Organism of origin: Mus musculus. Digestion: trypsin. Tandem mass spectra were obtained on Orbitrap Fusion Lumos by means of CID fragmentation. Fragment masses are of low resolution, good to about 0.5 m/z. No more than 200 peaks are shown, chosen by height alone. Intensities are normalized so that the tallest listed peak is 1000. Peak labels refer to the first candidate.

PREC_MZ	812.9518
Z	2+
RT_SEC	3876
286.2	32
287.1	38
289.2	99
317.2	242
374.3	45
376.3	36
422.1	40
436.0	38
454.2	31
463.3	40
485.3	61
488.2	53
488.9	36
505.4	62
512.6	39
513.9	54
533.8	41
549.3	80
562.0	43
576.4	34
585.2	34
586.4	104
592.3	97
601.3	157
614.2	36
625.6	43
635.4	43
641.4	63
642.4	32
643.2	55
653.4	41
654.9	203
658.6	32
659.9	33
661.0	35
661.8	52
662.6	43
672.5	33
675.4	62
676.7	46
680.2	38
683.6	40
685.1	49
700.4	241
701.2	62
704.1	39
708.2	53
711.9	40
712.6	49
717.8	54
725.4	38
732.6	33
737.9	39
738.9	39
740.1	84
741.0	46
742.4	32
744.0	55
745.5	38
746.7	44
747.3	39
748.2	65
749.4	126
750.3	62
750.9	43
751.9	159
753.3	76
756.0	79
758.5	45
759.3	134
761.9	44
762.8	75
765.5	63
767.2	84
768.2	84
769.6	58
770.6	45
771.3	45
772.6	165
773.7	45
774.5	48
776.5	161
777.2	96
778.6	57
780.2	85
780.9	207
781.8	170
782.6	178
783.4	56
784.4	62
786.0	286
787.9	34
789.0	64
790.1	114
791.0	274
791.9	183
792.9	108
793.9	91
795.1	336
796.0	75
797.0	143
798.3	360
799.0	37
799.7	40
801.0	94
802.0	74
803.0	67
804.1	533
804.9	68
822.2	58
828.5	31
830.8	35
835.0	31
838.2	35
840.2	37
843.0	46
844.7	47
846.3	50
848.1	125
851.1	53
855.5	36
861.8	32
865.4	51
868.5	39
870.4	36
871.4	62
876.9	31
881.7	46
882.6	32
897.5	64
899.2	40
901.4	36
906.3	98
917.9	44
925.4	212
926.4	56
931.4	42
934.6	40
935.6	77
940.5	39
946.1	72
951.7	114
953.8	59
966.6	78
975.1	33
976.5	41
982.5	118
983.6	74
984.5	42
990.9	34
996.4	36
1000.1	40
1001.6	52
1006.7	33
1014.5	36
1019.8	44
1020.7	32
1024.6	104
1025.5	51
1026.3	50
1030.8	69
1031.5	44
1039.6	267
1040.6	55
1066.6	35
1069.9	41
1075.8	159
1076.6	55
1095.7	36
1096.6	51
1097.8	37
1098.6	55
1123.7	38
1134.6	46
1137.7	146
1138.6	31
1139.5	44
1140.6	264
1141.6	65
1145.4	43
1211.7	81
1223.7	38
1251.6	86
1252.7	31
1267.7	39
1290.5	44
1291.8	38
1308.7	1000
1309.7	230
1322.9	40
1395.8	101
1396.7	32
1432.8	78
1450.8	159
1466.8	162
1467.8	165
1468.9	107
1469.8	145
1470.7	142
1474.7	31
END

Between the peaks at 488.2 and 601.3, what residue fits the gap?
A difference of 113.1 is observed; it matches leucine or isoleucine (L/I), residue mass 113.1.

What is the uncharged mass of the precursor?
Neutral mass = 2 × (m/z − 1.00728) = 1623.889 Da.

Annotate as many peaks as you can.
374.3,y3 +AQR
488.2,y4 +N
601.3,y5 +L
828.5,y7 +QV
982.5,y9 +GP
1039.6,y10 +G
1140.6,y11 +T
1211.7,y12 +A
1308.7,y13 +P
654.9,y13++
317.2,b1 +[TMT6plex]-S
485.3,b3 +PA
586.4,b4 +T
643.2,b5 +G
1024.6,b9
1137.7,b10 +L
1251.6,b11 +N
1450.8,b13 +AQ
286.2,y2-NH3
1432.8,b13-H2O
289.2,a1
700.4,b6 or y6
925.4,b8 or y8
804.1,prec-H2O++
983.6,y9 iso1
1025.5,b9 iso1
1040.6,y10 iso1
1138.6,b10 iso1
1141.6,y11 iso1
1252.7,b11 iso1
1309.7,y13 iso1

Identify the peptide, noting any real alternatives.
[TMT6plex]-SPATGGPQVLNAQR
Probability: 0.99
Also possible: none